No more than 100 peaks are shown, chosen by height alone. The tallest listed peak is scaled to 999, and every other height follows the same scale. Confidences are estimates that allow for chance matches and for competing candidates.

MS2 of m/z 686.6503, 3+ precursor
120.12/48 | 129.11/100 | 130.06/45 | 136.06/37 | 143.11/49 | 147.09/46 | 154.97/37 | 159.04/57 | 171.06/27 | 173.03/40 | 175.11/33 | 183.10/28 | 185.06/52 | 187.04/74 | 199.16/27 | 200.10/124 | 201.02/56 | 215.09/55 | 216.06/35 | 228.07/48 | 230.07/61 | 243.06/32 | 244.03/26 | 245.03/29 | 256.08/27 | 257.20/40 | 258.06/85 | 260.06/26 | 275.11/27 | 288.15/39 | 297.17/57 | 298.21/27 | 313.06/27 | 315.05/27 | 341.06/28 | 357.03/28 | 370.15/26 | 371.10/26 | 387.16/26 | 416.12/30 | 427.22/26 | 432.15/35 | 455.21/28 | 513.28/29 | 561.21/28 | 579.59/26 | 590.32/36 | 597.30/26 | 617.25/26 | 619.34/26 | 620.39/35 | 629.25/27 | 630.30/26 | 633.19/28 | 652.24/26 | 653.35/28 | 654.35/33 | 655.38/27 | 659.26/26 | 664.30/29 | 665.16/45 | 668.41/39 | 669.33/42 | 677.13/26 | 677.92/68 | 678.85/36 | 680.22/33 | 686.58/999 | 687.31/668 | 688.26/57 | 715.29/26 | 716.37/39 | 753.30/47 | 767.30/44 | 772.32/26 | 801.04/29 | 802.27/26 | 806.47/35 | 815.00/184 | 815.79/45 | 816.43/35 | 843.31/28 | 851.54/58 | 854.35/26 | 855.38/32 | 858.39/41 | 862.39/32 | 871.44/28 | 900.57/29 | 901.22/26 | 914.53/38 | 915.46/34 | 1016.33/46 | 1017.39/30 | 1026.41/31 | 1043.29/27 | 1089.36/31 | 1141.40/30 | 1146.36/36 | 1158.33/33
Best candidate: (+57.02)-AEVTGDDATDSWYSEVKK
ID confidence: 80%
Competing matches: AE(+57.02)VTGDDATDSWYSEVKK (prob. 5%)
The site of the modification is ambiguous.
Precursor neutral mass: 2056.929 Da
Ions assigned (best match): [(129.11, "b1 or y1-H2O"), (258.06, "b2"), (230.07, "a2"), (851.54, "y15++"), (159.04, "imm(W)"), (753.30, "y6"), (147.09, "y1"), (257.20, "y2-H2O"), (136.06, "imm(Y)"), (590.32, "y5"), (816.43, "b8"), (1026.41, "y8"), (1141.40, "y9"), (801.04, "y14++"), (357.03, "b3"), (653.35, "b12++"), (275.11, "y2"), (772.32, "y13++"), (901.22, "y16++")]

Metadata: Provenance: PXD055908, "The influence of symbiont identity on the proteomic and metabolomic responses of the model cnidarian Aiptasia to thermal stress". Sample: Exaiptasia diaphana. Recorded for this sample: material: host tissue fraction (symbionts removed). Digestion: trypsin. Peptides were fragmented with HCD and the spectra were recorded on Orbitrap Fusion Lumos. MS2 resolution: low (0.5 m/z tolerance).